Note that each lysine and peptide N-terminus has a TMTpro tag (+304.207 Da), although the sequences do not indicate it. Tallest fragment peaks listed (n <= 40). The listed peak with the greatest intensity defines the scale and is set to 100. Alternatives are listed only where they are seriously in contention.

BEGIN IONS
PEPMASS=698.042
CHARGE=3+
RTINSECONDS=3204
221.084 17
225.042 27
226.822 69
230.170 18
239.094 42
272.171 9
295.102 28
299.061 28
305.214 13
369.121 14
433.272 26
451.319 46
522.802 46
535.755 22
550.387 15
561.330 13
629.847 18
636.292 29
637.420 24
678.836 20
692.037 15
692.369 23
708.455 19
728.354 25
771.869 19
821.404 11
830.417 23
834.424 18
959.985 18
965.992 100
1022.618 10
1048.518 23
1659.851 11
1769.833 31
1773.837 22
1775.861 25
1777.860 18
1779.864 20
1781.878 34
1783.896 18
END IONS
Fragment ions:
y1 +K	451.319
y2 +V	550.387
y3 +S	637.420
y4 +A	708.455
y7 +SNL	1022.618
y9(2+) +VD[+21.9819]	629.847
y13	1659.851
b1 +Q	433.272
b2 +Q	561.330
b5 +SGE	834.424
p-18(3+)	692.037
p-17(3+)	692.369
cleaved tag	305.214
Best match: QQSGEVDSNLASVK and a sodium ion in place of a proton (+21.982 Da), position not fixed by the fragments (0.90)
Protein: Outer membrane protein beta-barrel domain-containing protein (Bd0293, Q6MR08); Organism: Bdellovibrio bacteriovorus; Observed mass: 2091.104 Da

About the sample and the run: Protease for the digest: trypsin. MS instrument: Orbitrap Fusion Lumos.